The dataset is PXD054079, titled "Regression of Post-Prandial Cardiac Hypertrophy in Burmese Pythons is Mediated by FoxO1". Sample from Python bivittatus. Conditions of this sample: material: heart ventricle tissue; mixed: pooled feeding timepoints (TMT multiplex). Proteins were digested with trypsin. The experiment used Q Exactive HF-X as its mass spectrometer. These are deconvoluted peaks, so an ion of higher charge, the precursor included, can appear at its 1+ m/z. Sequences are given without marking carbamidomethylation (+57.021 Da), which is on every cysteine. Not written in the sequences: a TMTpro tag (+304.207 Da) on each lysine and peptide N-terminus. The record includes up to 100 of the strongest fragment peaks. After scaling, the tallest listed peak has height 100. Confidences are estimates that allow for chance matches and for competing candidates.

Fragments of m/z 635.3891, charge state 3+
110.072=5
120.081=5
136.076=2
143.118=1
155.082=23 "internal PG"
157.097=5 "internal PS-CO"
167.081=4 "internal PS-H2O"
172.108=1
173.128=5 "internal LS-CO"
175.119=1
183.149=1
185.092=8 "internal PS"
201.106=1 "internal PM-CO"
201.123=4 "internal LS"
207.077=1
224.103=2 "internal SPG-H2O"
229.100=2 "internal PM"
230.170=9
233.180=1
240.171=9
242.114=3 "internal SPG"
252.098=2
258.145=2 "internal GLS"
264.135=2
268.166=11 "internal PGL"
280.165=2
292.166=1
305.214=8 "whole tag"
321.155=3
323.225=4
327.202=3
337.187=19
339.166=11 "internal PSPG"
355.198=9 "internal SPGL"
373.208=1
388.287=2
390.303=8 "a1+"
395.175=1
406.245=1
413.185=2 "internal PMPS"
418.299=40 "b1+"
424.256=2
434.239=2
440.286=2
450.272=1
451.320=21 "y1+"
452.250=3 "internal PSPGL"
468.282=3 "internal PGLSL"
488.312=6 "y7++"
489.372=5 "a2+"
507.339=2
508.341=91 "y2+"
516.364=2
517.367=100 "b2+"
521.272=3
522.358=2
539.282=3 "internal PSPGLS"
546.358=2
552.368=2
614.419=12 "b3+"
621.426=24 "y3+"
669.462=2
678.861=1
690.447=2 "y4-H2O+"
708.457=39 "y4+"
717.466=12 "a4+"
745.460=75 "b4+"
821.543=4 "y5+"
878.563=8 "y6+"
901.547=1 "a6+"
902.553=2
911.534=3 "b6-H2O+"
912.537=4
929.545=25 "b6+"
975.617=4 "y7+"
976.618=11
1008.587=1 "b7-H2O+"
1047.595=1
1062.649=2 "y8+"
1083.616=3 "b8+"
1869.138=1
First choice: LVPMPSPGLSLGK, near certain
Calculated monoisotopic mass: 1903.1462 Da
Intensity explained: 83%
Bond coverage: 12 of 12
From protein: Short-chain specific acyl-CoA dehydrogenase, mitochondrial (ACADS, A0A9F5IRZ8)
Termini: one end was not made by the enzyme
Order not fixed by the main ion series: none